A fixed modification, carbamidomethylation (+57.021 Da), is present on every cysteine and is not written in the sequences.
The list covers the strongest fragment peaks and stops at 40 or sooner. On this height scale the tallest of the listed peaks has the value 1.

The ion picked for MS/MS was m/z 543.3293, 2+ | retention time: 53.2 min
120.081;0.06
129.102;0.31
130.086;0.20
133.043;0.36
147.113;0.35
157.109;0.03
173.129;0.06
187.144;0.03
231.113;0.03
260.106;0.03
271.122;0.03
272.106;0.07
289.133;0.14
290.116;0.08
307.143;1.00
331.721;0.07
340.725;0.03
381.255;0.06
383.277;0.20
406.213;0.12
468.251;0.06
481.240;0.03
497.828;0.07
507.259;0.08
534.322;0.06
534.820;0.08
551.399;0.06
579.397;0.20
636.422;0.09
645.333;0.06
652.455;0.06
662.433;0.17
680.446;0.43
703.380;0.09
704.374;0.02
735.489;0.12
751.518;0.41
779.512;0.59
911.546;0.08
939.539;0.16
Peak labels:
ion	m/z
y1	147.11
y2	307.14
y3	406.21
y4	507.26
y6	703.38
b3	383.28
b5	579.40
b6	680.45
b6(2+)	340.73
b7	779.51
b8	939.54
y1-H2O	129.10
y1-NH3	130.09
y2-H2O	289.13
y2-NH3	290.12
b6-H2O	662.43
b6-H2O(2+)	331.72
b7-H2O(2+)	381.26
a5	551.40
a7	751.52
a8	911.55
precursor-H2O(2+)	534.32
precursor-NH3(2+)	534.82
internal-VC	260.11
Imm-C(cam)	133.04
Peptide: RILPVTVCK
Probability correct: 99%
Modified residues: only the fixed ones
Elemental formula: C48H88N14O12S
Error: +1.3 ppm
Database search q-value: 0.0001
Precursor neutral mass: 1084.644 Da
Residues whose order the peaks leave open: R1-L3, P4-V5

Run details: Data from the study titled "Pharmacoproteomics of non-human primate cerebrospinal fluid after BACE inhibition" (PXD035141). The sample is from Macaca mulatta. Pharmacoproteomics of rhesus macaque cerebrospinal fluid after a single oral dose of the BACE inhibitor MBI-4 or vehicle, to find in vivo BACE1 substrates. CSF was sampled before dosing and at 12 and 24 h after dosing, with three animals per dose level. Recorded for this sample: material: cerebrospinal fluid. The peptides come from proteins digested with trypsin. The instrument was Q Exactive, and the fragmentation method was HCD.